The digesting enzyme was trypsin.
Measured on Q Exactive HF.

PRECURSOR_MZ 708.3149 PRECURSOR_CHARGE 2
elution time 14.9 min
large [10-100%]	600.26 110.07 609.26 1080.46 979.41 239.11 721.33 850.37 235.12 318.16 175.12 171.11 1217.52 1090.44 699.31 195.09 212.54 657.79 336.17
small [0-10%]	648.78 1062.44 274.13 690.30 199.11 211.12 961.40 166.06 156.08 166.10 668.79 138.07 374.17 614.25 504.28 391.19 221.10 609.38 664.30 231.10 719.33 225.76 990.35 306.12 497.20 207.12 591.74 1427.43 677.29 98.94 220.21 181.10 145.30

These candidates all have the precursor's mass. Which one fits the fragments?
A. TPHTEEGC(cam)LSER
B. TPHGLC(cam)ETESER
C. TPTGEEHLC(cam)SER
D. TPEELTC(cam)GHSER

Answer: A
In terms of matched b and y ions, the counts are 13 for A, 8 for B, 7 for C and 6 for D.

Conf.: 99%
Ions assigned:
- 110.07: imm. H
- 171.11: a2
- 175.12: y1
- 181.10: b2-H2O
- 199.11: b2
- 207.12: internal PH-CO
- 211.12: internal HT-CO
- 221.10: internal HT-H2O
- 231.10: internal TE
- 235.12: internal PH
- 239.11: internal HT
- 318.16: b3-H2O
- 336.17: b3
- 374.17: y3-NH3
- 391.19: y3
- 497.20: internal HTEE
- 504.28: y4
- 600.26: y10-H2O++
- 609.26: y10++
- 648.78: y11-H2O++
- 657.79: y11++
- 664.30: y5
- 677.29: b6-H2O
- 699.31: precursor-H2O++
- 721.33: y6
- 850.37: y7
- 961.40: y8-H2O
- 979.41: y8
- 1062.44: y9-H2O
- 1080.46: y9
- 1217.52: y10